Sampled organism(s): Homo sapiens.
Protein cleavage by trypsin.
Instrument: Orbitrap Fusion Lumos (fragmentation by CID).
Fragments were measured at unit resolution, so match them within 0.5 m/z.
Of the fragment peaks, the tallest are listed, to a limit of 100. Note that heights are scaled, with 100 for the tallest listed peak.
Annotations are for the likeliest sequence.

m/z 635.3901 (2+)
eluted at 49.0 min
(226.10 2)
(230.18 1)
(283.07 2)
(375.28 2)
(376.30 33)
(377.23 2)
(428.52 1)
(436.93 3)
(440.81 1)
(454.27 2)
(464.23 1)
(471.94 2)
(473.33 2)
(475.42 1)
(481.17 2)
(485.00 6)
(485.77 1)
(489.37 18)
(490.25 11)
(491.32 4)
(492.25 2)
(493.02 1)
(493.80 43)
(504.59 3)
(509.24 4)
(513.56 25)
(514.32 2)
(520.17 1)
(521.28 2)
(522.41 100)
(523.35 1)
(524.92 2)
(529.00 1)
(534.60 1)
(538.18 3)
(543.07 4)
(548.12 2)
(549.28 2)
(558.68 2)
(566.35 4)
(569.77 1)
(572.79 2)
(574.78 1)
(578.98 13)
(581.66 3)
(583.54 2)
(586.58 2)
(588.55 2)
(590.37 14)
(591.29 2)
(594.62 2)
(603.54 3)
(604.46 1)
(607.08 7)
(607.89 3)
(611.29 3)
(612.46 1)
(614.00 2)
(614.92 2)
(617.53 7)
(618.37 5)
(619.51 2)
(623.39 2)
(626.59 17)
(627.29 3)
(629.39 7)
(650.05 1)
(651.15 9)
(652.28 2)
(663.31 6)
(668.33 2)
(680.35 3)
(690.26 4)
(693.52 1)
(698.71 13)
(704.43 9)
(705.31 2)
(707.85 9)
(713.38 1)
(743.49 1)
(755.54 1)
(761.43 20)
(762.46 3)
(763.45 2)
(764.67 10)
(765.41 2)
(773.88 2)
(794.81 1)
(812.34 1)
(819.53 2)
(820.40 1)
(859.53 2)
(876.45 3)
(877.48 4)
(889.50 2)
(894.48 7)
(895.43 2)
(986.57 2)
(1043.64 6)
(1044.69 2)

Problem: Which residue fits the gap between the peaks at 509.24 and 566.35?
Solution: For a gap of 57.11, the match is glycine (G), with residue mass 57.02.

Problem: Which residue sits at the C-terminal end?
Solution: The residue is lysine (K).

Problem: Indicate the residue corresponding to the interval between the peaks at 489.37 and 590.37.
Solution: The gap equals 101.00 and corresponds to threonine (T), which has a residue mass of 101.05.

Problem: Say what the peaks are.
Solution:
376.30	y1
489.37	y2
590.37	y3
704.43	y4
761.43	y5
889.50	y6
986.57	y7
493.80	y7 2+
1043.64	y8
522.41	y8 2+
578.98	y9 2+
509.24	b5
566.35	b6
680.35	b7
894.48	b9
513.56	y8-H2O 2+
663.31	b7-NH3
876.45	b9-H2O
877.48	b9-NH3
626.59	p-H2O 2+
377.23	y1 isotope
591.29	y3 isotope
705.31	y4 isotope
762.46	y5 isotope
895.43	b9 isotope
1044.69	y8 isotope

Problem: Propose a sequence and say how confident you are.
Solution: ILGPQGNTIK[+229.1629] (prob. 99%)

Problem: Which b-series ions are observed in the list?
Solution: b5, b6, b7 and b9.

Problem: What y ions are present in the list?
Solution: y1, y2, y3, y4, y5, y6, y7, y8 and y9.